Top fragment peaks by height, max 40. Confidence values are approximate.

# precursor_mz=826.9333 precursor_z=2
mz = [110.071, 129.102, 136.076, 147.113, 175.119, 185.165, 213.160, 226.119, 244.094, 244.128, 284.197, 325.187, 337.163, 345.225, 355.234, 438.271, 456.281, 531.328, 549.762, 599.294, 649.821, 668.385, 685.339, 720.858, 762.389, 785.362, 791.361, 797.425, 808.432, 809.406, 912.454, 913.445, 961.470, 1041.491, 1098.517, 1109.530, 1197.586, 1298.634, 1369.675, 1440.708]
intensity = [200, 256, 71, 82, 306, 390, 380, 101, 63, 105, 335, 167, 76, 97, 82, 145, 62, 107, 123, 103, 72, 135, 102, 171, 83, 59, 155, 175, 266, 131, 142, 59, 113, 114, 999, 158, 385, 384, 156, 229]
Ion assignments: Imm-H at 110.071, y1 at 175.119, a2 at 185.165, b2 at 213.160, int(AAT-H2O) at 226.119, int(AAT) at 244.128, b3 at 284.197, y3 at 345.225, b4 at 355.234, b5-H2O at 438.271, b5 at 456.281, y5 at 531.328, y10++ at 549.762, y11++ at 599.294, y12++ at 649.821, y6 at 668.385, y13++ at 685.339, y14++ at 720.858, y7 at 797.425, y8 at 912.454, y9 at 1041.491, y10 at 1098.517, y11 at 1197.586, y12 at 1298.634, y13 at 1369.675, y14 at 1440.708
Proposed peptides:
1. IVAATVGEDEHSVGIR [99%]
Mods: none
Calculated mass: 1651.8529 Da
Error: -0.5 ppm
Intensity explained: 76%
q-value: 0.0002
Order not shown by the fragments: I1-V2, S12-V13, G14-I15

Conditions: Peptides were generated by digestion with trypsin. Instrument: Orbitrap Exploris 480, HCD.